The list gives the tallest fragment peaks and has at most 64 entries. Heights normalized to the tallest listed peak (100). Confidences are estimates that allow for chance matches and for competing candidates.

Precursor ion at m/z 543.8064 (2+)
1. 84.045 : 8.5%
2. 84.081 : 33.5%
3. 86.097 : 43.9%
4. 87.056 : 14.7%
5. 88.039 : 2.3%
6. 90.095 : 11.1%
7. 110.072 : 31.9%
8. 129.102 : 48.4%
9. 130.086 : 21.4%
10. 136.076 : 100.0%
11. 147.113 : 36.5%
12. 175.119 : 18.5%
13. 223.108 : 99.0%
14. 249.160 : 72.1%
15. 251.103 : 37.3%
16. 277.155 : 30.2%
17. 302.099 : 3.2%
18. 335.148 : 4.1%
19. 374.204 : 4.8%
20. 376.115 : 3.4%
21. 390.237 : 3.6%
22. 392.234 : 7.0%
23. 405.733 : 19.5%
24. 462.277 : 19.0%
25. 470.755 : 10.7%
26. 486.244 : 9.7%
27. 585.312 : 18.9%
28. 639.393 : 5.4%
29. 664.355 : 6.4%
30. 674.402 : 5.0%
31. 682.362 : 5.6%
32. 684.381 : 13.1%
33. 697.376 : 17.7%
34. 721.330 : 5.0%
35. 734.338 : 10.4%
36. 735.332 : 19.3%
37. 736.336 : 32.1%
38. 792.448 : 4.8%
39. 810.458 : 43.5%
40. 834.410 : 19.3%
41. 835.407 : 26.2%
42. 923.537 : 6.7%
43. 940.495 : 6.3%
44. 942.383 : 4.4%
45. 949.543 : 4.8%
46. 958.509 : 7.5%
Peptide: YLLQRHEK (98%)
Modified residues: none; Molecular formula: C49H79N15O13; Calculated monoisotopic mass: 1085.5982 Da; Error: +0.1 ppm; Explained intensity: 59%; Precursor neutral mass: 1085.598 Da
Assigned peaks:
imm. E-H2O: 84.045
imm. K-NH3: 84.081
imm. L/I: 86.097
imm. H: 110.072
y1-H2O: 129.102
y1-NH3: 130.086
imm. Y: 136.076
y1: 147.113
a2: 249.160
b2: 277.155
b3: 390.237
y6^2: 405.733
y7^2: 462.277
b7^2: 470.755
b5: 674.402
y5: 697.376
y6-H2O: 792.448
y6: 810.458
y7: 923.537
b7: 940.495

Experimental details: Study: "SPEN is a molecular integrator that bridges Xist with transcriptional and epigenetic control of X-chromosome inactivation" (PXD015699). The analysed material came from Mus musculus. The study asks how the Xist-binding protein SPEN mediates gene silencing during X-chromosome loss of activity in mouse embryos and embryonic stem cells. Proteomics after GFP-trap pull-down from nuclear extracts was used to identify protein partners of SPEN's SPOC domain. The sample: material: nuclear extract; extract: GFP-trap immunoprecipitate. For digestion, trypsin was used. How were the spectra acquired? On Q Exactive HF-X, using HCD.